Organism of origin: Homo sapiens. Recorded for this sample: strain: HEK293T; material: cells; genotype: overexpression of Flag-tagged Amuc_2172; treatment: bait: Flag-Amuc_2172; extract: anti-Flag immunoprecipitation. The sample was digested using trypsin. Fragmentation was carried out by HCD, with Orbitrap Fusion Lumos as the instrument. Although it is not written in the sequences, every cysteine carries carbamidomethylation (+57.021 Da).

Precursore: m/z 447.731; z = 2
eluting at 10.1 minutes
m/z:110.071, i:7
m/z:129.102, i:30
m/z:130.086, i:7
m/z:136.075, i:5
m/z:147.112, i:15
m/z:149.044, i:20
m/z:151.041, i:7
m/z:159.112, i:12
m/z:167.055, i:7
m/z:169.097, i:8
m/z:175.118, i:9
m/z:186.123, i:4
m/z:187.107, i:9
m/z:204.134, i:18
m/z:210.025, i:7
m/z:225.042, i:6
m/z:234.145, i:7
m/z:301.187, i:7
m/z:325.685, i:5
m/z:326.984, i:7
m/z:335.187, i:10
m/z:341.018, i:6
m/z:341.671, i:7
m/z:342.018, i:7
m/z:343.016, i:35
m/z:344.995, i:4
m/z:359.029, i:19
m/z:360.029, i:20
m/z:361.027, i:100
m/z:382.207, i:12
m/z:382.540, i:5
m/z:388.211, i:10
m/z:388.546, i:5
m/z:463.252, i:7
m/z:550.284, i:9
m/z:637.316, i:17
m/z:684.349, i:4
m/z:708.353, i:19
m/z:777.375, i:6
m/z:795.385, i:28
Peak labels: {"y1": 147.112, "y2": 234.145, "y5": 463.252, "y6": 550.284, "y7": 637.316, "y8": 708.353, "y9": 795.385, "b2": 187.107, "y1-H2O": 129.102, "y1-NH3": 130.086, "y9-H2O": 777.375, "b2-H2O": 169.097, "a2": 159.112}
Best hit: VSASSGATSK
How sure: 99%
Close rivals: none
Modifications: none | Chemical formula: C35H63N11O16 | Matched intensity: 33% | Protein match: Isoform 5 of Calpastatin (CAST, P20810-5) | Species: Homo sapiens | Precursor neutral mass: 893.447 Da | Residues whose order the peaks leave open: G6-T8